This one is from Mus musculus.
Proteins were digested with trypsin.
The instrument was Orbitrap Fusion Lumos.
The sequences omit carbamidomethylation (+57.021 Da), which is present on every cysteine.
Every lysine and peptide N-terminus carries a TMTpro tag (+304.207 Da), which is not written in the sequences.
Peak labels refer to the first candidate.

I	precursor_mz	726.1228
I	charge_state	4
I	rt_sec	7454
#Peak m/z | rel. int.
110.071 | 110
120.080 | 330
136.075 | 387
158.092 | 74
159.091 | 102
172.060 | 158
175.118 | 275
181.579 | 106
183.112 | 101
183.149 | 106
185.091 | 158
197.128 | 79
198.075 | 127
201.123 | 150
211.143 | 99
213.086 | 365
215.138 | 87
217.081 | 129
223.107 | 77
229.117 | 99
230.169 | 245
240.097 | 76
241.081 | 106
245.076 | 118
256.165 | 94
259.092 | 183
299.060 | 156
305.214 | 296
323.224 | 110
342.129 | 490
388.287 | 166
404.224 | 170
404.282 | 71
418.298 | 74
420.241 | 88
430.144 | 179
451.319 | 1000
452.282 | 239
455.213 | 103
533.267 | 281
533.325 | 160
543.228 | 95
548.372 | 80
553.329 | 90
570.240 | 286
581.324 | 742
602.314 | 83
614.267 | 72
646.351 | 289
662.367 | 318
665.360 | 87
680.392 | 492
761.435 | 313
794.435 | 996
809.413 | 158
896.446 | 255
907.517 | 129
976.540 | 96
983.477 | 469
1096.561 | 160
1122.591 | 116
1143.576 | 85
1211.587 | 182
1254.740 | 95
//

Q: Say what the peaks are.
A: 120.080 -> F immonium, 136.075 -> Y immonium, 158.092 -> y_1-NH3, 175.118 -> y_1, 183.112 -> internal IS-H2O, 183.149 -> internal LP-CO, 185.091 -> internal PD-CO, 201.123 -> internal IS, 211.143 -> internal LP, 213.086 -> internal PD, 217.081 -> internal SE, 229.117 -> internal EV, 245.076 -> internal DE, 305.214 -> whole tag, 342.129 -> internal PDE, 404.224 -> y_3, 452.282 -> b_1, 455.213 -> internal ELPD, 533.267 -> y_4, 553.329 -> a_2, 570.240 -> internal PDEID, 581.324 -> b_2, 646.351 -> y_5, 680.392 -> b_3, 794.435 -> b_4, 809.413 -> y_6, 896.446 -> y_7, 907.517 -> b_5, 976.540 -> b_6-H2O, 983.477 -> y_8, 1096.561 -> y_9, 1211.587 -> y_10

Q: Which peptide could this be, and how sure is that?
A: FEVNISELPDEIDISSYIEQTR - near certain, 99%

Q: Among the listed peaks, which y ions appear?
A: y1, y3, y4, y5, y6, y7, y8, y9 and y10.